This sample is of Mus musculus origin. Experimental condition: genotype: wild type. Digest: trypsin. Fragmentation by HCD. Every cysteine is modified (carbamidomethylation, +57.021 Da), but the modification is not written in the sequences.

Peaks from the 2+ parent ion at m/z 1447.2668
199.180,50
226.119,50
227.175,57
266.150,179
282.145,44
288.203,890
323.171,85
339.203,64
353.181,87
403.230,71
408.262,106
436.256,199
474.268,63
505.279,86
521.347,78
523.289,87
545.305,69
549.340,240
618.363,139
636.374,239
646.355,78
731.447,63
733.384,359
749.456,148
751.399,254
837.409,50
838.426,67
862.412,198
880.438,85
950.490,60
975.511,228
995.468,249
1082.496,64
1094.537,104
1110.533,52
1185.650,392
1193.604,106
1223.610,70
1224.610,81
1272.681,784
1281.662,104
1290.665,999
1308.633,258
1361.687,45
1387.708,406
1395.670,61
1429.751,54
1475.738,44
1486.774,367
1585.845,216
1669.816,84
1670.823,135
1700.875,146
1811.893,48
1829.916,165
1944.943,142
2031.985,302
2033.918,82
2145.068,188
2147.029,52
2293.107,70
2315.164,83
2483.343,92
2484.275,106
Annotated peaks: 288.203: y2 +LR, 403.230: y3 +D, 474.268: y4 +A, 545.305: y5 +A, 646.355: y6 +T, 733.384: y7 +S, 975.511: y9 +LE, 1185.650: y11 +PI, 1272.681: y12 +S, 1387.708: y13 +D, 1486.774: y14 +V, 1585.845: y15 +V, 1700.875: y16 +D, 1829.916: y17 +E, 1944.943: y18 +D, 2031.985: y19 +S, 2145.068: y20 +L, 2315.164: y22 +GL, 1193.604: y23²⁺ +A, 1290.665: y25²⁺ +PP, 227.175: b2 +IL, 636.374: b7, 749.456: b8 +L, 1811.893: y17-H2O, 1281.662: y25-H2O²⁺, 618.363: b7-H2O, 731.447: b8-H2O, 199.180: a2, 226.119: int PAG, 266.150: int PPA, 282.145: int SPP, 323.171: int PPAG, 339.203: int PAGL, 353.181: int SPPA, 436.256: int PPAGL, 549.340: int PPAGLL
Best hit: ILSPPAGLLSDEDVVDSPILESTAADLR
How sure: good
Mods: none
Calculated monoisotopic mass: 2892.4968 Da
Error: +7.7 ppm
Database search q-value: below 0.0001
Protein match: Kinesin-like protein KIF20A (Kif20a, P97329)
Protein positions: 5-32
Precursor neutral mass: 2892.519 Da
Stretches of unproven order: P18-I19, L20-E21, L27-R28